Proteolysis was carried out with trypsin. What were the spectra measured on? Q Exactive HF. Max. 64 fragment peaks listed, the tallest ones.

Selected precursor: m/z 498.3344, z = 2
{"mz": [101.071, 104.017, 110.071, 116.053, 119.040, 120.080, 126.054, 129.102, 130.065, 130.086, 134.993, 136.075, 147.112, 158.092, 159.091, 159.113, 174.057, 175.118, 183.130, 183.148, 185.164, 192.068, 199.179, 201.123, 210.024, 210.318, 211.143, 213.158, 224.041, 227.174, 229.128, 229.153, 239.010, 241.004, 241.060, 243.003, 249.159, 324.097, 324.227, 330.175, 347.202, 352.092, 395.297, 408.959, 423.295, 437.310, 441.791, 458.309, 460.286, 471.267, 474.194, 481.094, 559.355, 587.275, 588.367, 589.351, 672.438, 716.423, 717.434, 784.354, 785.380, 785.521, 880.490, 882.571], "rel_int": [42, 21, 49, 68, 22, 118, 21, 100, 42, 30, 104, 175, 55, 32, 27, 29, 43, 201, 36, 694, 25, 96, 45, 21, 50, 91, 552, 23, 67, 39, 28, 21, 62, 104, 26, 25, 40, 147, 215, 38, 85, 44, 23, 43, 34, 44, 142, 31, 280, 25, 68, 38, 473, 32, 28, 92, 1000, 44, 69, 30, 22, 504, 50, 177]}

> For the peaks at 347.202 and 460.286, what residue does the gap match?
The step is 113.084; leucine or isoleucine (L/I) has residue mass 113.084 and matches it.

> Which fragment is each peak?
175.118 y1 +R | 347.202 y3 +TA | 460.286 y4 +L | 559.355 y5 +V | 672.438 y6 +L | 785.521 y7 +I | 882.571 y8 +P | 441.791 y8++ | 211.143 b2 +LP | 324.227 b3 +I | 437.310 b4 +L | 158.092 y1-NH3 | 229.128 y2-NH3 | 330.175 y3-NH3 | 183.148 a2 | 185.164 int(LV-CO) | 199.179 int(IL-CO) | 213.158 int(LV) | 227.174 int(IL) | 423.295 int(PILV)

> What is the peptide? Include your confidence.
LPILVLTAR
Certainty: 99%

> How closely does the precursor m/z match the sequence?
Calculated m/z: 498.3342; error: +0.3 ppm.